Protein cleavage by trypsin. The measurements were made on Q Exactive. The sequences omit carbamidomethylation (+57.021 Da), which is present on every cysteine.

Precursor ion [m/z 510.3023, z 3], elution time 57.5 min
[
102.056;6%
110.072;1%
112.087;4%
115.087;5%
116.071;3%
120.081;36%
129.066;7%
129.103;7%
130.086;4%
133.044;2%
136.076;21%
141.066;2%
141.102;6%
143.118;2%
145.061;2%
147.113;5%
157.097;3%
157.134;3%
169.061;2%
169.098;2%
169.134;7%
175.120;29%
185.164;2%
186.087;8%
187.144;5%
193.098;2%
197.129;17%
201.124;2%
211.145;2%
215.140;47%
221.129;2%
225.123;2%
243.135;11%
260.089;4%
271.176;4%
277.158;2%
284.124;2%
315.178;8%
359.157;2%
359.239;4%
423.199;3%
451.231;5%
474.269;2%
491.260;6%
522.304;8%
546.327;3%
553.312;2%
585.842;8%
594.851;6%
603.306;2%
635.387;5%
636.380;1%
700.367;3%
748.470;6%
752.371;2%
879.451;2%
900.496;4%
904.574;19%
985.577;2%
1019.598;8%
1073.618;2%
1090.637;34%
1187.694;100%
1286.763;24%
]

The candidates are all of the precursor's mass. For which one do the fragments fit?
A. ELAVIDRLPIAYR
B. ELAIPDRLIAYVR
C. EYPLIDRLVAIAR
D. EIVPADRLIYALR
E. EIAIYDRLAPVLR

D, namely EIVPADRLIYALR. Matched b and y ions by option: 4 for A, 3 for B, 2 for C, 11 for D and 3 for E.

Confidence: 99%
Fragment assignments: y10 at 1187.694 | a2 at 215.140 | y9 at 1090.637 | y1 at 175.120 | y11 at 1286.763 | imm(Y) at 136.076 | y7 at 904.574 | int VP at 197.129 | b2 at 243.135 | y8 at 1019.598 | y4 at 522.304 | y10-17^2 at 585.842 | int VP-28 at 169.134 | y6 at 748.470 | int PA-28 at 141.102 | a1 at 102.056 | y5 at 635.387 | y2-17 at 271.176 | y3 at 359.239 | imm(R-17) at 112.087 | y9-17 at 1073.618 | b2-18 at 225.123 | int PA at 169.098 | int PAD at 284.124 | int PADRL at 553.312
Another precursor seems to contribute: SGDVLCFGGFTTNR, 3+, precursor 510.91. Ions: b2 at 145.061 | b3 at 260.089 | b4 at 359.157 | y4 at 491.260 | y7 at 752.371